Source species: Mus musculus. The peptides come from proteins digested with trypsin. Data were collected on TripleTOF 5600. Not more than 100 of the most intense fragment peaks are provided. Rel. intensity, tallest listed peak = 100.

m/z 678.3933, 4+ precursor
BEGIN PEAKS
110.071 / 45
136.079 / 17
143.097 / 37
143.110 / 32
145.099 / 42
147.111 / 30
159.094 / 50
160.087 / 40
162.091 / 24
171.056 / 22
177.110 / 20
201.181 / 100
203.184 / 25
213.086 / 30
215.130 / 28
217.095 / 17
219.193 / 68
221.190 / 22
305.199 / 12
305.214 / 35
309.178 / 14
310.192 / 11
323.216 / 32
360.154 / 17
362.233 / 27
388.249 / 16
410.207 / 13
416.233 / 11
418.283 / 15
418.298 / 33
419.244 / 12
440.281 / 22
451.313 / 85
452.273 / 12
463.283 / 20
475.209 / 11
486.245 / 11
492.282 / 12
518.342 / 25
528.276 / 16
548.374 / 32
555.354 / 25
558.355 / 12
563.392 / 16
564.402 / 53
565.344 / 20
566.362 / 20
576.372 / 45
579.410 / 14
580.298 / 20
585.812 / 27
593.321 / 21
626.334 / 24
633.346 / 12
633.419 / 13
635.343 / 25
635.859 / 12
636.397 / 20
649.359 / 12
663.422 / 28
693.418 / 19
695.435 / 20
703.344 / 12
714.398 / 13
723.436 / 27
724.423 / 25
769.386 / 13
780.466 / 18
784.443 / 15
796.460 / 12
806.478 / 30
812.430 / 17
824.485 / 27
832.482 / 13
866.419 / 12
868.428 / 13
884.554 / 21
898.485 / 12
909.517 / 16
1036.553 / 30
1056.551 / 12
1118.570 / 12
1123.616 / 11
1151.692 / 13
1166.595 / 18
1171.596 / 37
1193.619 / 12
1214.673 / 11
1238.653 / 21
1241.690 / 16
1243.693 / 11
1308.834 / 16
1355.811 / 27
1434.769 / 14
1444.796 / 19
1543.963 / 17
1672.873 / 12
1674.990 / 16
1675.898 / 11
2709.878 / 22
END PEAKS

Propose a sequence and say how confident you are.
[iTRAQ8plex]-TGLFTPDMAFETIVK[iTRAQ8plex]K[iTRAQ8plex]
How sure: very strong

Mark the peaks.
305.214,cleaved tag
451.313,y1
463.283,b2
548.374,a3
558.355,b3-H2O
576.372,b3
663.422,y6++
695.435,a4
723.436,b4
806.478,b5-H2O
824.485,b5
1036.553,b7
1238.653,b9
1308.834,y6-NH3
1543.963,y8
1674.990,y9

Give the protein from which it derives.
Dynamin-1 (Dnm1, P39053), residues 400 to 415.

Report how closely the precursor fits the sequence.
The calculated m/z comes out at 678.3959, for an error of -3.8 ppm.